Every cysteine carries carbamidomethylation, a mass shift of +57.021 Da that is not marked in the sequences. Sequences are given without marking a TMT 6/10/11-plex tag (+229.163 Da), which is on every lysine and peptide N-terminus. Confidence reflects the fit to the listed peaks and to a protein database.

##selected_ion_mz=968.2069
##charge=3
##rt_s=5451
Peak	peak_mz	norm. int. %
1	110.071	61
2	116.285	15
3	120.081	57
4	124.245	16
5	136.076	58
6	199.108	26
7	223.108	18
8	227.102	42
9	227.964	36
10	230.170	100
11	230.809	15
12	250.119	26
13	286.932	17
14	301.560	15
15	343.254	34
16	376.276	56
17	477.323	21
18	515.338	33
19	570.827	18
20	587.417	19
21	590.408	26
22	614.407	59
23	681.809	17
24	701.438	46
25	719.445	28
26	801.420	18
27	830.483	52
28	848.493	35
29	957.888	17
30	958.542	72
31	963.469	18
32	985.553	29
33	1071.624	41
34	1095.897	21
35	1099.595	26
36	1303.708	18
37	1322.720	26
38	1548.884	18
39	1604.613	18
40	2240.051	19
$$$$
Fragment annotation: {"110.071": "imm. H", "136.076": "imm. Y", "230.170": "whole tag", "343.254": "b1", "376.276": "y1", "477.323": "y2", "515.338": "b3", "590.408": "y3", "614.407": "b4", "701.438": "b5", "719.445": "y4", "830.483": "b6", "848.493": "y5", "958.542": "b7", "985.553": "y6", "1071.624": "b8", "1099.595": "y7", "1303.708": "b10-H2O"}
Best hit: LTAVSEQLSYIIQQNHEELTK (confidence 99%)
PTMs: only the fixed ones; Formula: C123[13C]8H214N30[15N]2O41; Calculated mass: 2901.5853 Da; Error: +4.7 ppm; Backbone bonds with an ion: 14 of 20

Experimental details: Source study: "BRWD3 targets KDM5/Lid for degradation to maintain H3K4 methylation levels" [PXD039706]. The sample comes from Drosophila melanogaster. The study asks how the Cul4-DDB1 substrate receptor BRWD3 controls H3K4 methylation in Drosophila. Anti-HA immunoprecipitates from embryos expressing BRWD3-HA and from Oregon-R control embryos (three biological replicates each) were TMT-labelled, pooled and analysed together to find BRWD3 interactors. Sample conditions: material: embryos; time: 18-24 h after egg laying; extract: anti-HA immunoprecipitation; mixed conditions: BRWD3-HA IP and Oregon-R control IP, 3 replicates each. The enzyme used for digestion was trypsin. Instrument = Orbitrap Fusion; fragmentation = HCD.